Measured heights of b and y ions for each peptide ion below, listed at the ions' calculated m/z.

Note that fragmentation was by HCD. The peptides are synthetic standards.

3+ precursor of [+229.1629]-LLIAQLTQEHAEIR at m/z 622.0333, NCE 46
175.119 240 y1
288.203 340 y2
313.174 50 y5(2+)
343.254 519 b1
417.246 60 y3
456.338 999 b2
488.283 170 y4
569.422 839 b3
625.342 210 y5
640.460 480 b4
754.384 90 y6
768.518 240 b5
881.602 20 b6
882.443 60 y7
983.490 80 y8
1096.575 30 y9

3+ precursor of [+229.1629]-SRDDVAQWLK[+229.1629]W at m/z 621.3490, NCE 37
205.097 50 y1
237.155 20 b2(2+)
294.669 140 b3(2+)
352.182 999 b4(2+)
401.716 130 b5(2+)
437.235 160 b6(2+)
473.303 20 b2
501.264 599 b7(2+)
562.355 799 y2
588.330 50 b3
594.304 330 b8(2+)
650.846 200 b9(2+)
675.439 559 y3
703.357 150 b4
802.426 60 b5
829.475 60 b10(2+)
861.518 360 y4
873.463 160 b6
989.577 80 y5
1001.521 340 b7
1060.614 60 y6
1159.682 160 y7
1187.601 80 b8
1274.709 30 y8
1300.685 60 b9

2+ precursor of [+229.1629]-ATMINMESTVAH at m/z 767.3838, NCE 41
156.077 999 y1
227.114 340 y2
301.207 150 b1
326.182 30 y3
402.255 240 b2
427.230 10 y4
514.262 10 y5
533.295 559 b3
646.380 390 b4
760.422 699 b5
891.463 150 b6
1020.506 120 b7
1107.538 70 b8
1208.585 10 b9

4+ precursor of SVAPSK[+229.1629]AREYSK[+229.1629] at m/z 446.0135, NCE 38
187.108 300 b2
258.145 20 b3
376.276 100 y1
447.275 30 y7(3+)
463.308 80 y2
476.285 260 y8(3+)
491.780 50 y6(2+)
508.636 829 y9(3+)
532.315 999 y10(3+)
565.338 30 y11(3+)
626.371 90 y3
755.414 80 y4

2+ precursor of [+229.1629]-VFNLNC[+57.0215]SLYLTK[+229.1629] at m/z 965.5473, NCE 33
329.239 999 b1
376.276 669 y1
476.307 509 b2
477.323 799 y2
590.350 290 b3
590.407 300 y3
703.434 230 b4
753.471 460 y4
817.477 170 b5
866.555 120 y5
953.587 210 y6
977.508 100 b6
1064.540 110 b7
1113.618 150 y7
1177.624 140 b8
1227.661 220 y8
1340.745 340 y9
1453.771 50 b10
1454.787 170 y10
1554.819 30 b11
1601.856 100 y11

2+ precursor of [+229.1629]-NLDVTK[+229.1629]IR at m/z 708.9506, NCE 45
175.119 919 y1
288.203 150 y2
344.213 709 b1
423.292 70 y5(2+)
457.297 200 b2
565.353 30 b6(2+)
572.324 999 b3
645.461 90 y3
671.393 180 b4
746.509 100 y4
772.440 170 b5
845.577 500 y5
960.604 100 y6
1073.688 70 y7

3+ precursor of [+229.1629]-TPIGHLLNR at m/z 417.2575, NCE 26
175.119 140 y1
289.162 80 y2
326.698 430 y5(2+)
331.218 380 b1
355.209 160 y6(2+)
368.221 599 b5(2+)
402.246 729 y3
411.751 20 y7(2+)
424.763 140 b6(2+)
428.271 30 b2
460.277 70 y8(2+)
515.330 929 y4
541.355 210 b3
598.376 999 b4
652.389 80 y5
709.410 260 y6
735.435 70 b5
919.547 20 y8

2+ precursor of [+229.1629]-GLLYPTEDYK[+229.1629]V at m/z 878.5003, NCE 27
287.192 80 b1
400.276 290 b2
475.344 50 y2
513.360 529 b3
622.324 30 y8(2+)
638.407 549 y3
676.423 999 b4
753.434 90 y4
819.961 380 b10(2+)
874.524 30 b6
983.525 30 y6
1003.566 70 b7
1080.578 879 y7
1118.593 390 b8
1243.641 250 y8
1281.656 40 b9
1356.725 120 y9